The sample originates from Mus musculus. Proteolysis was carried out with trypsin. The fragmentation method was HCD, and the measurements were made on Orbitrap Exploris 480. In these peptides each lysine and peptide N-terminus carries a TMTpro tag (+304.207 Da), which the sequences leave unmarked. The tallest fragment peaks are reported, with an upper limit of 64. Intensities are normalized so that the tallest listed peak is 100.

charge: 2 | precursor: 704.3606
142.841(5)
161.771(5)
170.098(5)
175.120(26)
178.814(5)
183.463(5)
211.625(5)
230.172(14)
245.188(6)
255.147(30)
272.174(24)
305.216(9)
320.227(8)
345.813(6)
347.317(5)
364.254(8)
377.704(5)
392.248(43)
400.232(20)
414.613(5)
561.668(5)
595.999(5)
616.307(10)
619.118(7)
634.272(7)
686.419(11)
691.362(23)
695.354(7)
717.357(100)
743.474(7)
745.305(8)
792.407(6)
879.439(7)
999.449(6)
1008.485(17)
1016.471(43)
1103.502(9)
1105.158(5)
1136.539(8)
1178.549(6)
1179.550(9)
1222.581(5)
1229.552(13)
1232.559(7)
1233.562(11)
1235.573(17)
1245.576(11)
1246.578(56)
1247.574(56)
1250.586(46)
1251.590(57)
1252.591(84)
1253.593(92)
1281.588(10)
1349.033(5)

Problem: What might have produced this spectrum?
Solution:
1) SPSDTSEQPR | 99%

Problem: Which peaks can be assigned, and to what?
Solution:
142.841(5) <n/a>
161.771(5) <n/a>
170.098(5) <n/a>
175.120(26) <y1>
178.814(5) <n/a>
183.463(5) <n/a>
211.625(5) <n/a>
230.172(14) <n/a>
245.188(6) <n/a>
255.147(30) <y2-17>
272.174(24) <y2>
305.216(9) <whole tag>
320.227(8) <n/a>
345.813(6) <n/a>
347.317(5) <n/a>
364.254(8) <a1>
377.704(5) <n/a>
392.248(43) <b1>
400.232(20) <y3>
414.613(5) <n/a>
561.668(5) <n/a>
595.999(5) <n/a>
616.307(10) <y5>
619.118(7) <n/a>
634.272(7) <n/a>
686.419(11) <n/a>
691.362(23) <b4>
695.354(7) <precursor-18^2>
717.357(100) <y6>
743.474(7) <n/a>
745.305(8) <n/a>
792.407(6) <b5>
879.439(7) <b6>
999.449(6) <y9-17>
1008.485(17) <b7>
1016.471(43) <y9>
1103.502(9) <n/a>
1105.158(5) <n/a>
1136.539(8) <b8>
1178.549(6) <n/a>
1179.550(9) <n/a>
1222.581(5) <n/a>
1229.552(13) <n/a>
1232.559(7) <n/a>
1233.562(11) <n/a>
1235.573(17) <n/a>
1245.576(11) <n/a>
1246.578(56) <n/a>
1247.574(56) <n/a>
1250.586(46) <n/a>
1251.590(57) <n/a>
1252.591(84) <n/a>
1253.593(92) <n/a>
1281.588(10) <n/a>
1349.033(5) <n/a>

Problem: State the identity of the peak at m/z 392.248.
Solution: The ion b1 gives the peak at m/z 392.248; it corresponds to the first residue (S), charge 1+.